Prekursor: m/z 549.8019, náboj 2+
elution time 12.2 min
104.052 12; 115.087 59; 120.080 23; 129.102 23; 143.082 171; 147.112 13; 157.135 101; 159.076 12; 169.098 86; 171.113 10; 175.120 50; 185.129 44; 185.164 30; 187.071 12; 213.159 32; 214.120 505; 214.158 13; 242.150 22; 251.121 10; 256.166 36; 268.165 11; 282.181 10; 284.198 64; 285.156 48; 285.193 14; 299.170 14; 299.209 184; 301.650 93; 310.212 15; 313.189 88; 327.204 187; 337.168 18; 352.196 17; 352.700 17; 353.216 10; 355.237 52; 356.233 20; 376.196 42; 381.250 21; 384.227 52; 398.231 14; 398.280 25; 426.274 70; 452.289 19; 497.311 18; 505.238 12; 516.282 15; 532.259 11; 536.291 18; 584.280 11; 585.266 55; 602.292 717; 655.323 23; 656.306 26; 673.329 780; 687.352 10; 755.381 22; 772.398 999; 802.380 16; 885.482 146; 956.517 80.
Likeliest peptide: AAAIVAPESNR
Confidence: 99%
Precursor mass error: +5.8 ppm
Cleavages seen: 8 of 10
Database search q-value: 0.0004
Neutral mass: 1097.589 Da
Peptide ends: one end was not made by the enzyme
Order not shown by the fragments: S9-N10
Fragment matches: 772.398 (y7), 673.329 (y6), 602.292 (y5), 214.120 (b3), 327.204 (b4), 299.209 (a4), 143.082 (b2), 885.482 (y8), 157.135 (int(AI-CO)), 301.650 (y5²⁺), 169.098 (int(AP)), 956.517 (y9), 426.274 (b5), 284.198 (int(AIV)), 115.087 (a2), 585.266 (y5-NH3), 355.237 (int(AAIV)), 175.120 (y1), 185.129 (int(AI)), 376.196 (y3), 256.166 (int(AAI)), 213.159 (int(IV)), 185.164 (int(IV-CO)), 656.306 (y6-NH3), 398.280 (a5), 655.323 (y6-H2O), 381.250 (int(IVAP)), 497.311 (b6), 337.168 (y6²⁺), 505.238 (y4), 584.280 (y5-H2O), 268.165 (int(VAP)), 171.113 (int(VA))

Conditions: The sample is from Desulfofundulus sp. TPOSR. Recorded for this sample: strain: TPOSR (DSM 110707); genome: GCF_011393055.1; material: cells; time: mid-exponential phase. Proteolytic enzyme: trypsin. Which instrument and fragmentation? Orbitrap Exploris 480 and HCD.